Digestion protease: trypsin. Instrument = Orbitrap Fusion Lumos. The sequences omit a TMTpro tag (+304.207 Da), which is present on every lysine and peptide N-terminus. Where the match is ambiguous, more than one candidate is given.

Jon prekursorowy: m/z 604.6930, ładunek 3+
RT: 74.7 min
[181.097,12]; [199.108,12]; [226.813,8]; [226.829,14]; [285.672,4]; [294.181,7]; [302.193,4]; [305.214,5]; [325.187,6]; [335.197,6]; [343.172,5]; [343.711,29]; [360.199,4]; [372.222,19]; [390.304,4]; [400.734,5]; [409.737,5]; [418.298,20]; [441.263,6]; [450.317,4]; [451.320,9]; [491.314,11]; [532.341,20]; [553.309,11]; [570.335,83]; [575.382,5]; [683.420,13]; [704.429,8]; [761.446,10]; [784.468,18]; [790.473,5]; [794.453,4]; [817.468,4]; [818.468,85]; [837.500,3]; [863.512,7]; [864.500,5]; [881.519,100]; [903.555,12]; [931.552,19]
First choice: INATGGLPTIPINAR
Chance of being right: 99%
Chemical formula: C74[13C]7H139N21[15N]2O23 | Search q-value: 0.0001
Assigned peaks:
[181.097,12] internal-PT-H2O; [199.108,12] internal-PT; [226.813,8] unassigned; [226.829,14] unassigned; [285.672,4] y5++; [294.181,7] unassigned; [302.193,4] unassigned; [305.214,5] cleaved tag; [325.187,6] internal-PIN; [335.197,6] unassigned; [343.172,5] y3-NH3; [343.711,29] unassigned; [360.199,4] y3; [372.222,19] unassigned; [390.304,4] a1; [400.734,5] unassigned; [409.737,5] unassigned; [418.298,20] b1; [441.263,6] y8++; [450.317,4] unassigned; [451.320,9] unassigned; [491.314,11] unassigned; [532.341,20] b2; [553.309,11] y5-NH3; [570.335,83] y5; [575.382,5] a3; [683.420,13] y6; [704.429,8] b4; [761.446,10] b5; [784.468,18] y7; [790.473,5] a6; [794.453,4] unassigned; [817.468,4] unassigned; [818.468,85] b6; [837.500,3] unassigned; [863.512,7] y8-H2O; [864.500,5] y8-NH3; [881.519,100] y8; [903.555,12] a7; [931.552,19] b7